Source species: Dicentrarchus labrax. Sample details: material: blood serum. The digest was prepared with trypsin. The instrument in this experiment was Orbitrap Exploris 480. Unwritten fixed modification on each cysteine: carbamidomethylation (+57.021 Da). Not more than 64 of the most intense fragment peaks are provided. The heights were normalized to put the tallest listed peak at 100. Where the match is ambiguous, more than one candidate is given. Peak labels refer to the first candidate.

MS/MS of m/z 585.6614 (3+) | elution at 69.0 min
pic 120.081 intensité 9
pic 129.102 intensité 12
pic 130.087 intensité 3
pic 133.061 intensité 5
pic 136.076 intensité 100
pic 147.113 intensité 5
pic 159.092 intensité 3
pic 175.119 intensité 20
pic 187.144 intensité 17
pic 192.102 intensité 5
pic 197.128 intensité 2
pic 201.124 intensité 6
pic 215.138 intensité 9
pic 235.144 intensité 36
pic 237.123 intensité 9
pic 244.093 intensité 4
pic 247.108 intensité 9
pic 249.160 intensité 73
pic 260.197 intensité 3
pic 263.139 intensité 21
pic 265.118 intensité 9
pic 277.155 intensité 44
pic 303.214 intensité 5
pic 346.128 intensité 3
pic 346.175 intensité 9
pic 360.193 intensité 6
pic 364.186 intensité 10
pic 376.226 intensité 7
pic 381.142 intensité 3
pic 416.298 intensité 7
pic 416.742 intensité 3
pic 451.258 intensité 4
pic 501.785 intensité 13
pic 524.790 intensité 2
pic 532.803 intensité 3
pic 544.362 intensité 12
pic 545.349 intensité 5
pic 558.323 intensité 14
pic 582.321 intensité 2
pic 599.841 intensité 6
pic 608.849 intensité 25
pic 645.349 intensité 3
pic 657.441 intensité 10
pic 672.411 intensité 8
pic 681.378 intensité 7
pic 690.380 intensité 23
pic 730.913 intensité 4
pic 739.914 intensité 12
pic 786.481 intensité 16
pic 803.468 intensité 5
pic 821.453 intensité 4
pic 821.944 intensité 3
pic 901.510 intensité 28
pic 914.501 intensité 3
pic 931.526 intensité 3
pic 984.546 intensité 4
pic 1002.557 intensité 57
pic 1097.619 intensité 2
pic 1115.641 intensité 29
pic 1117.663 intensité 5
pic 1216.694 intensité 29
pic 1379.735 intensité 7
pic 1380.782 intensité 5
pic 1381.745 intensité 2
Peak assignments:
- 175.119: y1
- 303.214: y2
- 416.298: y3
- 544.362: y4
- 657.441: y5
- 786.481: y6
- 901.510: y7
- 451.258: y7²⁺
- 1002.557: y8
- 501.785: y8²⁺
- 1115.641: y9
- 558.323: y9²⁺
- 1216.694: y10
- 608.849: y10²⁺
- 690.380: y11²⁺
- 739.914: y12²⁺
- 821.453: y13²⁺
- 277.155: b2
- 376.226: b3
- 984.546: y8-H2O
- 599.841: y10-H2O²⁺
- 681.378: y11-H2O²⁺
- 730.913: y12-H2O²⁺
- 249.160: a2
- 187.144: TL-CO internal
- 197.128: TL-H2O internal
- 215.138: TL internal
- 235.144: YV-CO internal
- 237.123: YT-CO internal
- 247.108: YT-H2O internal
- 263.139: YV internal
- 265.118: YT internal
- 346.175: VYT-H2O internal
- 364.186: VYT internal
- 136.076: imm Y
Ranking:
1) IYVYTLTDEIQLKR | 99%
Modified residues: none
Molecular formula: C81H131N19O24
Calculated monoisotopic mass: 1753.9614 Da
Neutral mass: 1753.962 Da
Residues the ladder does not order: none